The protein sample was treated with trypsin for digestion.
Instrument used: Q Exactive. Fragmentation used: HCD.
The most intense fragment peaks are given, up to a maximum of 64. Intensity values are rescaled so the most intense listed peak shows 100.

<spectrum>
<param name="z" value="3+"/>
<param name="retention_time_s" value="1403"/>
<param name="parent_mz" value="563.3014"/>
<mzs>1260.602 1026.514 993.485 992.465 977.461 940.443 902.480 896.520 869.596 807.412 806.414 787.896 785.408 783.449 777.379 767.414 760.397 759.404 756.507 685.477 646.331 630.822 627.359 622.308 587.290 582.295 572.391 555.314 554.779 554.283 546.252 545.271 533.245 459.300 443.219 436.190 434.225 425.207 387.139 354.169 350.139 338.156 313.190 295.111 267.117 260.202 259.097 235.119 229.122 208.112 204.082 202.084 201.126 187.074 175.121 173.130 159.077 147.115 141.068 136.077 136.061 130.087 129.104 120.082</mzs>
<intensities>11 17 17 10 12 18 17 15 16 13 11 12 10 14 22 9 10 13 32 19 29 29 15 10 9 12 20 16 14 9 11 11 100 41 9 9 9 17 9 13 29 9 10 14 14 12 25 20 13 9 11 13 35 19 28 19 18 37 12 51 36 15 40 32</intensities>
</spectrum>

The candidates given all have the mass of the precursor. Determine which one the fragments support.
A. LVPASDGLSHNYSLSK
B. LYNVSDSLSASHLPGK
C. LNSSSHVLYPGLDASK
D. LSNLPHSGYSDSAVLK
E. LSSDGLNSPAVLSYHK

D fits best. Count of matched b and y ions: 2 for A, 2 for B, 2 for C, 9 for D and 3 for E.

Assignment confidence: almost certain
Identified fragments:
| m/z | ion |
|---|---|
| 147.115 | y1 |
| 260.202 | y2 |
| 1026.514 | y10 |
| 582.295 | y11(2+) |
| 1260.602 | y12 |
| 630.822 | y12(2+) |
| 787.896 | y15(2+) |
| 201.126 | b2 |
| 806.414 | b8 |
| 129.104 | y1-H2O |
| 130.087 | y1-NH3 |
| 622.308 | y12-NH3(2+) |
| 173.130 | a2 |
| 136.077 | imm(Y) |